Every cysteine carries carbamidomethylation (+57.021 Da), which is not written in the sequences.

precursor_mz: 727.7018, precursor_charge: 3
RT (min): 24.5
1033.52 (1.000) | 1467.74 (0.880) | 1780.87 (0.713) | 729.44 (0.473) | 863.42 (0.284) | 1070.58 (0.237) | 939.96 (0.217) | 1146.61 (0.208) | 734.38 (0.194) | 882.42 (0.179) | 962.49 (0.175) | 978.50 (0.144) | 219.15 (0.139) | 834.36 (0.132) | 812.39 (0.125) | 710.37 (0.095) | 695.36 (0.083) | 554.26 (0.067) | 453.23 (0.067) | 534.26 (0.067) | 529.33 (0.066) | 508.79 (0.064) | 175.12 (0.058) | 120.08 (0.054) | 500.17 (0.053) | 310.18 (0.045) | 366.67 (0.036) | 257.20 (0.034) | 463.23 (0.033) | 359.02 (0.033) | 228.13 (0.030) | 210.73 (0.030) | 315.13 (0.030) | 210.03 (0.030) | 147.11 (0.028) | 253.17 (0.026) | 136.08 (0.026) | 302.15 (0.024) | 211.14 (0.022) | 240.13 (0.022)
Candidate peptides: {"FVGPPSEPSHIAVSTNSEAVR": "90%"}
Modified residues: none
Formula: C95H149N27O32
Calculated mass: 2180.0862 Da
Precursor mass error: -1.2 ppm
Matched intensity: 62%
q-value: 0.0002
From protein: U3 small nucleolar RNA-associated protein 13 C-terminal domain-containing protein (CHLRE_07g344050v5, A0A2K3DKU8)
Residues: 409-429
Order taken from the database: F1-P4, P5-E7, P8-H10, S14-V20
Labelled peaks:
175.12 → y1
863.42 → y8
962.49 → y9
1033.52 → y10
1146.61 → y11
1467.74 → y14
734.38 → y14 2+
1780.87 → y17
882.42 → y17-NH3 2+
219.15 → a2
120.08 → imm. F

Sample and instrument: Organism(s): Chlamydomonas reinhardtii. The sample: material: cells, membrane-enriched pellet; treatment: UV-B; time: 16 h; medium: High Salt Medium. Enzyme: trypsin. Which instrument? Q Exactive HF.